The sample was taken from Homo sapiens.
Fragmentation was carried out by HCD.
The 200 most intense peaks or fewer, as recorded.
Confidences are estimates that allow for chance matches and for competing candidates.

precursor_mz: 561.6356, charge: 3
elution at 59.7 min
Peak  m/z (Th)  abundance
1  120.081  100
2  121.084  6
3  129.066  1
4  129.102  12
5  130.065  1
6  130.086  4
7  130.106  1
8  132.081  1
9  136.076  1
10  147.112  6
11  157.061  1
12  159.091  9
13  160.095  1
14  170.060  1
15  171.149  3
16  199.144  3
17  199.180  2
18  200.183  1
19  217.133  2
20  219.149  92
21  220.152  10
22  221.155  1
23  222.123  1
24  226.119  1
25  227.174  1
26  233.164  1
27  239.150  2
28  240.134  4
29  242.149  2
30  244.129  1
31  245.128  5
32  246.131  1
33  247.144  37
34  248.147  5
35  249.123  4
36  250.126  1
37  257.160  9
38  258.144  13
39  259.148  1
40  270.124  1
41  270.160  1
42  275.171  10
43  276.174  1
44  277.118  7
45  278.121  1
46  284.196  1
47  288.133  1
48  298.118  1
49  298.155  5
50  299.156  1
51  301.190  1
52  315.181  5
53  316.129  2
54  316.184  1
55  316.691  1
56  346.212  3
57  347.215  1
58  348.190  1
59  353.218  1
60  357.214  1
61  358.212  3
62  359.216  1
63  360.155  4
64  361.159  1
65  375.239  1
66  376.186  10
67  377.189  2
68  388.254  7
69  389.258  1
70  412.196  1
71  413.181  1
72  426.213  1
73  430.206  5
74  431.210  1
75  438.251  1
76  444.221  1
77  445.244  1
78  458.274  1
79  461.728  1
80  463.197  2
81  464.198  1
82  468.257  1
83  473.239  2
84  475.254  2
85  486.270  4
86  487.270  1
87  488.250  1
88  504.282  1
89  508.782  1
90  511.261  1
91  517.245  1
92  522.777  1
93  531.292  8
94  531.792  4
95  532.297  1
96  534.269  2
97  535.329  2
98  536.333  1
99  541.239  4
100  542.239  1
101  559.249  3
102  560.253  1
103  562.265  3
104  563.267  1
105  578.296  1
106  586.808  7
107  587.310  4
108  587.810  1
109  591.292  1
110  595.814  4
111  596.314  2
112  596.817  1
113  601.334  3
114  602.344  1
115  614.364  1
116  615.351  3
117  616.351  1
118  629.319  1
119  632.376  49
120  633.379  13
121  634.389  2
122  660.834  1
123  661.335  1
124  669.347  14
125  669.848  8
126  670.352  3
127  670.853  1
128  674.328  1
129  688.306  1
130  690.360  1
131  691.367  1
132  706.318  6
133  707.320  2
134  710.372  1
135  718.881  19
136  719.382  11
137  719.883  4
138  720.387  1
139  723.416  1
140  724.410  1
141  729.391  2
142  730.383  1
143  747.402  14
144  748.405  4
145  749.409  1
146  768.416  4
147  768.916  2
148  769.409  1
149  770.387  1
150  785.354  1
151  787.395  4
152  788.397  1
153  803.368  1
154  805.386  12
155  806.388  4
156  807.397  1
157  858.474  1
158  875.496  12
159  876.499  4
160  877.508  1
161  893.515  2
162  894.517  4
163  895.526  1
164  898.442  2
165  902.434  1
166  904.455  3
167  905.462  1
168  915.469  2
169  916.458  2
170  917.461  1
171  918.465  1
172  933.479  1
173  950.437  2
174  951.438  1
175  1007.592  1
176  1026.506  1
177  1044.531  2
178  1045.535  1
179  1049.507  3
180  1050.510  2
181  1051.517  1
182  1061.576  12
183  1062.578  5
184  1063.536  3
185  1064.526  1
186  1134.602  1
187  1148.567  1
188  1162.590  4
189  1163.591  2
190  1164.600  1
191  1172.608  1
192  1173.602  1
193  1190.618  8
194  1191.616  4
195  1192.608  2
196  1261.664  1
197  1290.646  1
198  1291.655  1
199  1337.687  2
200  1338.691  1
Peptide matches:
  FVVFEWKDPFIQK | high
Calculated mass: 1681.8868 Da
Mass error: -1.1 ppm
From protein: Proton-activated chloride channel (PACC1, Q9H813)
Location: 282-294
Organism: Homo sapiens
Order taken from the database: none
Peak assignments:
ion	m/z
y1	147.112
y2	275.171
y3	388.254
y5	632.376
y5(2+)	316.691
y6	747.402
y7	875.496
y7(2+)	438.251
y8	1061.576
y8(2+)	531.292
y9	1190.618
y9(2+)	595.814
y10	1337.687
y10(2+)	669.347
y11(2+)	718.881
y12(2+)	768.416
b2	247.144
b3	346.212
b9	1148.567
y1-H2O	129.102
y1-NH3	130.086
y2-H2O	257.160
y2-NH3	258.144
y5-NH3	615.351
y6-H2O	729.391
y6-NH3	730.383
y7-NH3	858.474
y8-NH3(2+)	522.777
y9-H2O	1172.608
y9-H2O(2+)	586.808
y10-NH3(2+)	660.834
y11-NH3(2+)	710.372
a2	219.149
int. VV-CO	171.149
int. VV	199.144
int. PF-CO	217.133
int. IQ	242.149
int. KD	244.129
int. PF	245.128
int. FE-CO	249.123
int. FE	277.118
int. EW-CO	288.133
int. EW-H2O	298.118
int. WK	315.181
int. EW	316.129
int. PFI	358.212
int. DPF	360.155
int. VFE	376.186
int. EWK-H2O	426.213
int. WKD	430.206
int. EWK	444.221
int. FEW	463.197
int. DPFI	473.239
int. VVFE	475.254
int. PFIQ	486.270
int. KDPF	488.250
int. EWKD	559.249
int. VFEW	562.265
int. FEWK	591.292
imm F	120.081
imm W	159.091
imm F+i	121.084
y1-H2O+i	130.106
imm W+i	160.095
a2+i	220.152
a2+2i	221.155
int. PF+i	246.131
b2+i	248.147
int. FE-CO+i	250.126
y2-NH3+i	259.148
y2+i	276.174
int. FE+i	278.121
int. WK+i	316.184
b3+i	347.215
int. PFI+i	359.216
int. DPF+i	361.159
int. VFE+i	377.189
y3+i	389.258
int. WKD+i	431.210
int. FEW+i	464.198
int. PFIQ+i	487.270
y8(2+)+i	531.792
y8(2+)+2i	532.297
int. EWKD+i	560.253
int. VFEW+i	563.267
y9-H2O(2+)+i	587.310
y9-H2O(2+)+2i	587.810
y9(2+)+i	596.314
y9(2+)+2i	596.817
y5-NH3+i	616.351
y5+i	633.379
y10-NH3(2+)+i	661.335
y10(2+)+i	669.848
y10(2+)+2i	670.352
y10(2+)+3i	670.853
y11(2+)+i	719.382
y11(2+)+2i	719.883
y11(2+)+3i	720.387
y6+i	748.405
y6+2i	749.409
y12(2+)+i	768.916
y7+i	876.499
y7+2i	877.508
y8+i	1062.578
y9-H2O+i	1173.602
y9+i	1191.616
y10+i	1338.691